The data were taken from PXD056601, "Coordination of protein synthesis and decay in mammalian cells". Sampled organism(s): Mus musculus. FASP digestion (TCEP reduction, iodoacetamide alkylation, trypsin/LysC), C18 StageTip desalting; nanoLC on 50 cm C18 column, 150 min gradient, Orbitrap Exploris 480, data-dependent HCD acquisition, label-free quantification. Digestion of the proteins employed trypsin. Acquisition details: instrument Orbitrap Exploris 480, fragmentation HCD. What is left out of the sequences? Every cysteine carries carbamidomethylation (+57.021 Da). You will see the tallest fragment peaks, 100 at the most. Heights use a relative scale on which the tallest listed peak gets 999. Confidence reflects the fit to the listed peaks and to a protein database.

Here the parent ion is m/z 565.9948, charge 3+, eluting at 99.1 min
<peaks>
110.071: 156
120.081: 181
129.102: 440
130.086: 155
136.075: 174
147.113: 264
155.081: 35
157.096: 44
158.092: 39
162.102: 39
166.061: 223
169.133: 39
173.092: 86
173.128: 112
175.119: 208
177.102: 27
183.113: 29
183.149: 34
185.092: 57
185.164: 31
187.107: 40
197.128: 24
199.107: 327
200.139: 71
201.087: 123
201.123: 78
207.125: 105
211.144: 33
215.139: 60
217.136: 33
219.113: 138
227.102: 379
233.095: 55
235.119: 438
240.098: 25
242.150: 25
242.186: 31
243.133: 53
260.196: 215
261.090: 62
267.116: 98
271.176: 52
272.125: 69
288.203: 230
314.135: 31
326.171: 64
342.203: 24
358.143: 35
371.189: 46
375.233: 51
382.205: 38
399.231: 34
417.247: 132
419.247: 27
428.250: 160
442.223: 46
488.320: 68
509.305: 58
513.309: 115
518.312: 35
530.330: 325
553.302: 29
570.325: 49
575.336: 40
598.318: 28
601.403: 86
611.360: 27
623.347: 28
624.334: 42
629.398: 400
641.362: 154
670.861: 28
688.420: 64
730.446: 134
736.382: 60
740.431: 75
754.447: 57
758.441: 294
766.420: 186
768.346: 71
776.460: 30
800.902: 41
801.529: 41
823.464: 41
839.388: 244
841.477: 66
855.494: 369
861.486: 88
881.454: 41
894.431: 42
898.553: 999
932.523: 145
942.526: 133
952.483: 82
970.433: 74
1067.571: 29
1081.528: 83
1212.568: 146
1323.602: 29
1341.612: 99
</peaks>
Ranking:
1. AKLEQALSPEVLELR (98%)
Elemental formula: C75H130N20O24
Error: +3.5 ppm
Share of listed intensity explained: 29%
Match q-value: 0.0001
Protein: BolA-like protein 1 (Bola1, Q9D8S9)
Location: 38-52
Precursor neutral mass: 1694.963 Da
Order taken from the database: A1-K2, L3-Q5
Labelled peaks:
m/z 175.12: y1 +R
m/z 288.20: y2 +L
m/z 417.25: y3 +E
m/z 530.33: y4 +L
m/z 629.40: y5 +V
m/z 758.44: y6 +E
m/z 855.49: y7 +P
m/z 428.25: y7++
m/z 942.53: y8 +S
m/z 200.14: b2 +AK
m/z 570.33: b5 +LEQ
m/z 641.36: b6 +A
m/z 754.45: b7 +L
m/z 841.48: b8 +S
m/z 1067.57: b10 +PE
m/z 158.09: y1-NH3
m/z 271.18: y2-NH3
m/z 399.23: y3-H2O
m/z 740.43: y6-H2O
m/z 419.25: y7-H2O++
m/z 183.11: b2-NH3
m/z 553.30: b5-NH3
m/z 623.35: b6-H2O
m/z 624.33: b6-NH3
m/z 823.46: b8-H2O
m/z 314.14: internal-SPE
m/z 326.17: internal-PEV
m/z 342.20: internal-EVL
m/z 371.19: internal-LEQ